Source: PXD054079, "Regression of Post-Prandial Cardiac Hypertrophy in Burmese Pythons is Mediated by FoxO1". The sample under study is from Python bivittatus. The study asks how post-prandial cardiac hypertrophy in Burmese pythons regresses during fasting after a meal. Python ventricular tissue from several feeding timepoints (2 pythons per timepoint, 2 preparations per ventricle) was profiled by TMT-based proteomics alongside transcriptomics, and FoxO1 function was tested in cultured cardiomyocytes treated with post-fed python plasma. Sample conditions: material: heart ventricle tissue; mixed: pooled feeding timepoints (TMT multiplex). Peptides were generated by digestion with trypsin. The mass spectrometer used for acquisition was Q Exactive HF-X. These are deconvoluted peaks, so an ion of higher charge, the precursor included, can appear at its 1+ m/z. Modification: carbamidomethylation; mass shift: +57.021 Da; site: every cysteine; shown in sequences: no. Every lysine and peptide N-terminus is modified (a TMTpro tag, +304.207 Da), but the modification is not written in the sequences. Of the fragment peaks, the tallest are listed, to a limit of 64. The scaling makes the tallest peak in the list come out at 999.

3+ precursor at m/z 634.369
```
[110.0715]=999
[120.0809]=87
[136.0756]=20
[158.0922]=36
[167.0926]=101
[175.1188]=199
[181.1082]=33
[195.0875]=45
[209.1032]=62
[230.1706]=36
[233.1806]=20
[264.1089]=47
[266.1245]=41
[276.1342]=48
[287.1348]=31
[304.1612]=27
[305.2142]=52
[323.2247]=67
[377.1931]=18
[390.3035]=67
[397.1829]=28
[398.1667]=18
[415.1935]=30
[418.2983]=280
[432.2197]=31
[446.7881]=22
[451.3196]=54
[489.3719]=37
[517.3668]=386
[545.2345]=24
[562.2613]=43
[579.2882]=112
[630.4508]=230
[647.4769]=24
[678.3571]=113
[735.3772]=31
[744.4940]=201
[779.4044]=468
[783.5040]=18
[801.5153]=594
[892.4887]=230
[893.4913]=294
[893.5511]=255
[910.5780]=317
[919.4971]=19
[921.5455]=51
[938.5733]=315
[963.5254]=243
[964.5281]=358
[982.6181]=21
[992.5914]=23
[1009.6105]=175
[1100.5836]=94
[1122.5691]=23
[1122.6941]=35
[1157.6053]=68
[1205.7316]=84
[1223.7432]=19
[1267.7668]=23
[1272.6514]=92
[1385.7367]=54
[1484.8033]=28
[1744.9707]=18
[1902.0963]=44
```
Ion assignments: 175.1188 y1 +R, 304.1612 y2 +E, 432.2197 y3 +Q, 579.2882 y4 +F, 678.3571 y5 +V, 779.4044 y6 +T, 892.4887 y7 +I, 963.5254 y8 +A, 1100.5836 y9 +H, 1157.6053 y10 +G, 418.2983 b1 +L, 517.3668 b2 +V, 630.4508 b3 +I, 744.4940 b4 +N, 801.5153 b5 +G, 938.5733 b6 +H, 1009.6105 b7 +A, 1122.6941 b8 +I, 1223.7432 b9 +T, 158.0922 y1-NH3, 287.1348 y2-NH3, 415.1935 y3-NH3, 562.2613 y4-NH3, 783.5040 b5-H2O, 921.5455 b6-NH3, 992.5914 b7-NH3, 1205.7316 b9-H2O, 390.3035 a1, 489.3719 a2, 910.5780 a6, 167.0926 internal GH-CO, 181.1082 internal HA-CO, 195.0875 internal GH, 209.1032 internal HA, 266.1245 internal GHA, 276.1342 internal FQ, 110.0715 Imm-H, 120.0809 Imm-F, 305.2142 tag ion
Peptide call: LVINGHAITVFQER
Confidence: 0.99
PTMs: only the fixed ones
Molecular formula: C80[13C]7H142N22[15N]2O23
Monoisotopic mass: 1900.0855 Da
Intensity explained: 79%
Protein: Glyceraldehyde-3-phosphate dehydrogenase (GAPDH, A0A9F2QX93)
Position in protein: 65-78
Species: Python bivittatus
Residues whose order the peaks leave open: none